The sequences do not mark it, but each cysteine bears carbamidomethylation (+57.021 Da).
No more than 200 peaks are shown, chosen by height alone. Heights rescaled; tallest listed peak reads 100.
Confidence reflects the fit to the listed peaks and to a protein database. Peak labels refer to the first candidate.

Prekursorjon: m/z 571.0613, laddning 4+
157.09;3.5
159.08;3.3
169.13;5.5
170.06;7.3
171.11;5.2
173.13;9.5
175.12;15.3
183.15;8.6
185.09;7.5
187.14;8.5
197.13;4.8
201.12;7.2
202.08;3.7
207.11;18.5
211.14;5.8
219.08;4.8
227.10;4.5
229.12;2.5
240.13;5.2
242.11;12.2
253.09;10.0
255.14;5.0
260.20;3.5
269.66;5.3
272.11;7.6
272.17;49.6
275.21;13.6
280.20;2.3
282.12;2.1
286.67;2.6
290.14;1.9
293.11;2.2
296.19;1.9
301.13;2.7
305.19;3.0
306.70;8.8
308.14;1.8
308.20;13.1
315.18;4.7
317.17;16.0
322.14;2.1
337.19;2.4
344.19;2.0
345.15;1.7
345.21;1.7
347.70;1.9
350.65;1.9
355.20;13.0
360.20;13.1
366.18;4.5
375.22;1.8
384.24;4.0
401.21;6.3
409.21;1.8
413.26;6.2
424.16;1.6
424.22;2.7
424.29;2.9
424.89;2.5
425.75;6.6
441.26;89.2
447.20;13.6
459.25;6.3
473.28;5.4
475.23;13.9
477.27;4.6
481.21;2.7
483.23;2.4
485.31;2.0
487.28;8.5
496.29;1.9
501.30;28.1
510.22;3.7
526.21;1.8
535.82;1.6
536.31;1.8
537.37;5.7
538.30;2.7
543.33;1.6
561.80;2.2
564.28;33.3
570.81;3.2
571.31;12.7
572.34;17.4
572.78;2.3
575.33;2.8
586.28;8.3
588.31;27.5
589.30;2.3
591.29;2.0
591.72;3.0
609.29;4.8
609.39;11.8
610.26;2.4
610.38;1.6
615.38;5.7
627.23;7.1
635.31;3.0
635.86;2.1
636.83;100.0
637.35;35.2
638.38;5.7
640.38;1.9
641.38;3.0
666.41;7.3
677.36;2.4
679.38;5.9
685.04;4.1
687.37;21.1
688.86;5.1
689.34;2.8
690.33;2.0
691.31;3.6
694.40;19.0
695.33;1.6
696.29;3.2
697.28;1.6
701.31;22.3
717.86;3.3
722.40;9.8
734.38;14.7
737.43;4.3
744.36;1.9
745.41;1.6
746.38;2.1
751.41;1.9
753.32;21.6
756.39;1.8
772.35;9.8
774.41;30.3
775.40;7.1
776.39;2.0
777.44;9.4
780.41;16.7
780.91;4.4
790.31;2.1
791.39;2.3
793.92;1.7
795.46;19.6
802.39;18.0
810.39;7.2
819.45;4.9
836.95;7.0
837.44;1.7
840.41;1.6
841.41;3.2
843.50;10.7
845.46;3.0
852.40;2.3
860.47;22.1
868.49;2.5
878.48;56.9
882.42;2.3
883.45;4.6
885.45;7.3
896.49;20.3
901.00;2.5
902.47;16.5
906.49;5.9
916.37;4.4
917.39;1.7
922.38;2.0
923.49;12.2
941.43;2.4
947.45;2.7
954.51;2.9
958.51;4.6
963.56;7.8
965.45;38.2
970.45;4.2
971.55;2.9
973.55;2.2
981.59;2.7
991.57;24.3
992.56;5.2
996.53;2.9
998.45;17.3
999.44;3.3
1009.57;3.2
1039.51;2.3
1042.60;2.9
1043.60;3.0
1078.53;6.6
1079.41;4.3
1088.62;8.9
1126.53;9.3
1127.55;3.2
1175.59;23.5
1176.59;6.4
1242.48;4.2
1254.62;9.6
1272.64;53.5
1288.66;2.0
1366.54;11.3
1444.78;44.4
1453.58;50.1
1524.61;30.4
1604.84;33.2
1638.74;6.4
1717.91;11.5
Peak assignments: b5(2+) at 269.66, y2 at 275.21, y5(2+) at 286.67, int(IPP) at 308.20, int(PEK-H2O) at 337.19, y6(2+) at 344.19, b7(2+) at 347.70, int(PEK) at 355.20, b3 at 384.24, a4 at 413.26, b4-NH3 at 424.22, y11(3+) at 424.89, b4 at 441.26, y8(2+) at 483.23, b10-H2O(2+) at 496.29, y4 at 501.30, b5 at 538.30, int(PPIYD) at 586.28, y10(2+) at 588.31, y11(2+) at 636.83, a7 at 666.41, b7-NH3 at 677.36, y6 at 687.37, b7 at 694.40, int(PPIYDD) at 701.31, b8-H2O at 777.44, y7 at 802.39, b9-H2O at 878.48, b9 at 896.49, y8-H2O at 947.45, y8 at 965.45, b10-H2O at 991.57, b10-NH3 at 992.56, b10 at 1009.57, y9 at 1078.53, b11-H2O at 1088.62, y10 at 1175.59, y11-H2O at 1254.62, y11 at 1272.64
Sequence: RINGPVGTTIPPIYDDAPEKK [very high]
Mods: none
Theoretical neutral mass: 2280.2114 Da
Mass error: +2.1 ppm
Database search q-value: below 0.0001
Precursor neutral mass: 2280.216 Da
Probable co-eluting peptide: LDHDKLDSSARPVLGLYEPR (4+, m/z 571.06): y1 at 175.12, b2 at 229.12, y2 at 272.17, b3 at 366.18, y3 at 401.21, b4 at 481.21, y4 at 564.28, b5 at 609.29, y6 at 734.38, y13 at 1444.78, b15 at 1604.84

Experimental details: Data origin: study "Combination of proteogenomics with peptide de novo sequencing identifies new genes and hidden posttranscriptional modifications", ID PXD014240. Organism(s): Sordaria macrospora. Digest: trypsin.